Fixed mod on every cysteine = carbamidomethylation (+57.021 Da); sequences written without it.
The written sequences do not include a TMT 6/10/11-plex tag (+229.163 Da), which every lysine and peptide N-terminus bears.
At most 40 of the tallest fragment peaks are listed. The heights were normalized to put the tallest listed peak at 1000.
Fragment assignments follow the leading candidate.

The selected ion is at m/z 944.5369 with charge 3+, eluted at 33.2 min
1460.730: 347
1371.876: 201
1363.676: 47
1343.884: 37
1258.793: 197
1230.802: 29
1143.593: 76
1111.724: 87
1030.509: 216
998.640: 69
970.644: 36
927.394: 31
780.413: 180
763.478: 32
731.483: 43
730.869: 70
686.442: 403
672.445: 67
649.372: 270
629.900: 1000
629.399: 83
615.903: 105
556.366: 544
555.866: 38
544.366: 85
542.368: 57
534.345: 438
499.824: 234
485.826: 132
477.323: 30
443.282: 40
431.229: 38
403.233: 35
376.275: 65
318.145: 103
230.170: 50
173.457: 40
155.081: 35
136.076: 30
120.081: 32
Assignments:
imm(F)	120.081
imm(Y)	136.076
internal PG	155.081
tag ion	230.170
internal PGY	318.145
y1+	376.275
internal IPGY	431.229
b5++	443.282
y2+	477.323
b6++	499.824
y3+	534.345
b7++	556.366
b8++	629.900
y4+	649.372
b9++	686.442
y11++	730.869
b3+	731.483
b11++	763.478
y5+	780.413
a6+	970.644
b6+	998.640
y7+	1030.509
b7+	1111.724
y8+	1143.593
a8+	1230.802
b8+	1258.793
a9+	1343.884
y10+	1363.676
b9+	1371.876
y11+	1460.730
Assignment: GKSPGIIFIPGYLSYMN[Deamidated]GTK
Assignment confidence: 0.99
Modified residues: deamidation on N17
Elemental formula: C124[13C]12H214N25[15N]3O34S
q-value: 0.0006
Protein match: Palmitoyl-protein thioesterase ABHD10, mitochondrial (ABHD10, Q9NUJ1)
Location: 73-92
Precursor neutral mass: 2830.589 Da
Order not fixed by the main ion series: G1-S3, P4-G5, S14-Y15

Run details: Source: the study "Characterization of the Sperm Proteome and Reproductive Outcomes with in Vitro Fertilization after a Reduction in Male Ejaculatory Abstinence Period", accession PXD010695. The biological source of the sample is Homo sapiens. Recorded for this sample: material: sperm from semen; clinical group: normal. Digestion enzyme: trypsin. The measurements used Orbitrap Fusion as the mass spectrometer and HCD for fragmentation.